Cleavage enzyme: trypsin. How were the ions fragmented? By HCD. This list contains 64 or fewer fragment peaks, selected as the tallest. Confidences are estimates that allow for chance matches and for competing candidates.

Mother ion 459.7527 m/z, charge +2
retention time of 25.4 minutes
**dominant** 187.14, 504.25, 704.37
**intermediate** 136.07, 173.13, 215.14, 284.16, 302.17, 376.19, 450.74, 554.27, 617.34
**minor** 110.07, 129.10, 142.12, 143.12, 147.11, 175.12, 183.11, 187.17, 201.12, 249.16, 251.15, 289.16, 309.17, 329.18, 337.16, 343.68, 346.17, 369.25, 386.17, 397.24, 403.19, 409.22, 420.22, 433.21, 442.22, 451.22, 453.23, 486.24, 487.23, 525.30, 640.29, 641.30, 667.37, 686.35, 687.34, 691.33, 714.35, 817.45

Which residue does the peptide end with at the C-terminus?
Arginine, symbol R.

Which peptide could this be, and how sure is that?
* TLSIQSNR	0.99

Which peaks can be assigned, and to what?
| m/z | ion |
|---|---|
| 175.12 | y1 +R |
| 289.16 | y2 +N |
| 376.19 | y3 +S |
| 504.25 | y4 +Q |
| 617.34 | y5 +I |
| 309.17 | y5 2+ |
| 704.37 | y6 +S |
| 817.45 | y7 +L |
| 409.22 | y7 2+ |
| 215.14 | b2 +TL |
| 302.17 | b3 +S |
| 486.24 | y4-H2O |
| 487.23 | y4-NH3 |
| 686.35 | y6-H2O |
| 687.34 | y6-NH3 |
| 343.68 | y6-H2O 2+ |
| 284.16 | b3-H2O |
| 397.24 | b4-H2O |
| 525.30 | b5-H2O |
| 187.14 | a2 |
| 450.74 | prec-H2O 2+ |
| 173.13 | int LS-CO |
| 183.11 | int LS-H2O |
| 201.12 | int LS |
| 329.18 | int SIQ |

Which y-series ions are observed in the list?
y1, y2, y3, y4, y5, y6 and y7.

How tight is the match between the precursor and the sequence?
Expected m/z 459.7538; deviation -2.4 ppm.

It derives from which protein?
Uncharacterized protein (B0I71DRAFT_135362, A0A1D8N7W0, Yarrowia lipolytica), residues 222 to 229 (shared; other genes: 3).

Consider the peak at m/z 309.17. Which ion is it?
The ion y5 2+ accounts for m/z 309.17: the last 5 residues (IQSNR), charge 2+.